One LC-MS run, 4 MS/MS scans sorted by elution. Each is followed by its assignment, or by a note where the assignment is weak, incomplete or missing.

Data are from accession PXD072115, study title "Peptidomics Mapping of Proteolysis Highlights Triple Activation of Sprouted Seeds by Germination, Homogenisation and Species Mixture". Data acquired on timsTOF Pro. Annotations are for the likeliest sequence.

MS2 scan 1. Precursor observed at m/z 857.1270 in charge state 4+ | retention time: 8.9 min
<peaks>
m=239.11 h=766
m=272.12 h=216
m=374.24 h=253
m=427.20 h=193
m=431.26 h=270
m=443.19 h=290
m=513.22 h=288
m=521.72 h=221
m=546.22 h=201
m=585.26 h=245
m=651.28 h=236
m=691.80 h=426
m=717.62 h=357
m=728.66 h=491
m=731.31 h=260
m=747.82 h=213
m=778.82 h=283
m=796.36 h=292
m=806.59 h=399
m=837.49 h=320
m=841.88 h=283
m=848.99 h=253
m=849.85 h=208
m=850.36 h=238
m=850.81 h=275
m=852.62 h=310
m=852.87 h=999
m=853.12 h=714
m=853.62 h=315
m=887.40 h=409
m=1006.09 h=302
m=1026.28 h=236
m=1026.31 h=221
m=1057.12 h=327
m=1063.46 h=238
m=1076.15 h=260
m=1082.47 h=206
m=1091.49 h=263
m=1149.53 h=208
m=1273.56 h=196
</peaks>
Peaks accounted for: 374.24 = y4+, 431.26 = y5+, 1091.49 = y23++, 239.11 = b2+, 427.20 = b4+, 443.19 = b8++, 651.28 = b14++, 1082.47 = y23-H2O++, 513.22 = b10-H2O++, 778.82 = b17-H2O++, 852.62 = precursor-H2O++++, 852.87 = precursor-NH3++++, 853.12 = precursor-NH3++++ 13C
Call: HTTSYGTHTGSGGGTGDDYGTHNTRGGGGM(+15.99)TGAVGK (tentative, 60%); else anything else (tentative, 40%)

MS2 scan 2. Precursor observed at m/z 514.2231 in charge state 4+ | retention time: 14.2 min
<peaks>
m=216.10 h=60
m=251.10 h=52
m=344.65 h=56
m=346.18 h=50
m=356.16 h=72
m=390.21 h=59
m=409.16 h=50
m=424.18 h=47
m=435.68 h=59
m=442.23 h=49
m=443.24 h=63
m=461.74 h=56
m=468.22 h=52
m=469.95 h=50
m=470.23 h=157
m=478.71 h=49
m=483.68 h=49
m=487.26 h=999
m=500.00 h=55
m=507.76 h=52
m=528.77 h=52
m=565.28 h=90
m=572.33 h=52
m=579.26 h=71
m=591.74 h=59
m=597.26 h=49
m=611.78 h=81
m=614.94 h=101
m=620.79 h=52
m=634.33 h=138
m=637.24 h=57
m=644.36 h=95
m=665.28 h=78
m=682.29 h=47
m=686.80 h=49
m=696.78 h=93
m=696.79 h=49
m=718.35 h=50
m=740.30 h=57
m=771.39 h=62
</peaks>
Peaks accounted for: 390.21 = y3+, 487.26 = y4+, 634.33 = y5+, 771.39 = y6+, 507.76 = y8++, 565.28 = y9++, 470.23 = y4-NH3+, 620.79 = y10-NH3++, 216.10 = int TN, 346.18 = int FPT
Call: FGM(+15.99)TNDDQDKDHFPTNR (fairly confident, 90%)
Molecular formula: C85H124N26O32S
Theoretical neutral mass: 2052.8596 Da
Precursor error: +1.8 ppm
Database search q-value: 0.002

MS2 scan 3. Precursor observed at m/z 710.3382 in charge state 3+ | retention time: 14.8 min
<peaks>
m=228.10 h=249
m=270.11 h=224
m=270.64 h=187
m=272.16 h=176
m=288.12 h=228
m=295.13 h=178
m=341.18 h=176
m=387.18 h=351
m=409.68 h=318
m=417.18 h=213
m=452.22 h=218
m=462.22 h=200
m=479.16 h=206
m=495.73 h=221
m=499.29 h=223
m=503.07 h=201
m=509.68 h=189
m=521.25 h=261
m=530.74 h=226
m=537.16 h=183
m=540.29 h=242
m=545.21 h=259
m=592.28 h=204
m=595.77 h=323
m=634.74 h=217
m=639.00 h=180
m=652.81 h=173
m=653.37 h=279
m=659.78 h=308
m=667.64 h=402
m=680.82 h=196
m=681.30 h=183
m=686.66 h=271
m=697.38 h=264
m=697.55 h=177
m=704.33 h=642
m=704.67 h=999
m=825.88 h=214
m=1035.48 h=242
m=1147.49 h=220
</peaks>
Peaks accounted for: 540.29 = y4+, 270.64 = y4++, 653.37 = y5+, 686.66 = y19+++, 681.30 = b8+, 409.68 = b9++, 530.74 = b11++, 659.78 = b13++, 462.22 = y8-NH3++, 704.33 = precursor-H2O+++, 704.67 = precursor-NH3+++
Call: AGVDHSGGHLEEEGTIHVER (fairly confident, 90%)
Molecular formula: C88H137N29O33
Theoretical neutral mass: 2127.9934 Da
Precursor error: -0.3 ppm
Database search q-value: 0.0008

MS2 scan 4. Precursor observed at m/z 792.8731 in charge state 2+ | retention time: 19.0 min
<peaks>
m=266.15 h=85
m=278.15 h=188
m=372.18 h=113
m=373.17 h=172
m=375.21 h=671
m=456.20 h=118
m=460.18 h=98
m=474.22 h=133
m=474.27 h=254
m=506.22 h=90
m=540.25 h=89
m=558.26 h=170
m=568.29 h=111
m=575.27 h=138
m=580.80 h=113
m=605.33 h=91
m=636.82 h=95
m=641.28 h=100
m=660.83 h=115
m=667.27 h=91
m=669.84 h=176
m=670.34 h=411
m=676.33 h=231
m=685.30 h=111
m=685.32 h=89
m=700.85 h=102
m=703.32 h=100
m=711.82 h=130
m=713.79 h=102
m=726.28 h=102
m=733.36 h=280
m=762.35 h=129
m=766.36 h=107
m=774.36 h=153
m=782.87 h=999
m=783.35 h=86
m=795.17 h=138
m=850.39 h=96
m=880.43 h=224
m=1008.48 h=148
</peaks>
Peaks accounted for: 278.15 = y2+, 375.21 = y3+, 474.27 = y4+, 676.33 = y6+, 733.36 = y7+, 880.43 = y8+, 1008.48 = y9+, 669.84 = y12++, 373.17 = b3+, 474.22 = b4+, 575.27 = b5+, 703.32 = b6+, 850.39 = b7+, 660.83 = y12-H2O++, 456.20 = b4-H2O+, 685.32 = b6-H2O+, 782.87 = precursor-H2O++, 783.35 = precursor-NH3++
Call: EDKTTQFGSDVPMK as its M+2 isotope (confident, 99%)
Molecular formula: C67H107N17O25S
Theoretical neutral mass: 1581.7345 Da